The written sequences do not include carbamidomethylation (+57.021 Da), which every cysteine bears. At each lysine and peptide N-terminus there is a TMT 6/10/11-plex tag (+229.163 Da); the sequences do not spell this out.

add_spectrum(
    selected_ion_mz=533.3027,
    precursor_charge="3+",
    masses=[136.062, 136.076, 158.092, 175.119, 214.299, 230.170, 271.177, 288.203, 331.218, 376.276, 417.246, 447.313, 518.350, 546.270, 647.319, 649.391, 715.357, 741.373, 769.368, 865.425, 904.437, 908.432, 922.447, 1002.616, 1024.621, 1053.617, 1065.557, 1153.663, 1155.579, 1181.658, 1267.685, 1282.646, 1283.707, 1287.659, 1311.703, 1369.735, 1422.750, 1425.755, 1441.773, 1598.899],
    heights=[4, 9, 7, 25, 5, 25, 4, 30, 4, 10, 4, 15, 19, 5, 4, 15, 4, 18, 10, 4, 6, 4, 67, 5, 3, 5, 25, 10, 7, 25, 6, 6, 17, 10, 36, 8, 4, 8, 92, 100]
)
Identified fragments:
136.076,immonium Y
158.092,y1-NH3
175.119,y1
230.170,tag ion
271.177,y2-NH3
288.203,y2
331.218,b1
417.246,y3
1153.663,a6
1181.658,b6
1267.685,y8
Leading candidate: TYKNSEELR
P(correct): 99%
PTMs: only the fixed ones | Formula: C64[13C]8H118N16[15N]2O22 | Error: -0.9 ppm | Explained intensity: 23% | Backbone bonds with an ion: 4 of 8 | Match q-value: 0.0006 | Protein: Proteasome inhibitor PI31 subunit (PSMF1, Q92530) | Species: Homo sapiens | Order not fixed by the main ion series: Y2-E6

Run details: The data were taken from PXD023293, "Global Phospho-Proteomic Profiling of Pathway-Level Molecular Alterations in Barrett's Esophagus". The sample analysed here came from Homo sapiens. Pilot study mapping proteome and phosphoproteome changes in Barrett's esophagus lesions versus paired adjacent normal squamous tissue and biopsies from non-Barrett's patients. Two cohorts of ten biopsies each (discovery, deeply fractionated; validation, shallow) were TMT-multiplexed, with phosphopeptide enrichment. Sample details: material: esophageal biopsy; multiplexed: Barrett's esophagus, paired adjacent normal and non-Barrett's control biopsies. Proteins were cut into peptides with trypsin. Which instrument? Q Exactive HF-X. Peaks come from MaxQuant's processed lists, in which most multiply charged fragments are given as 1+.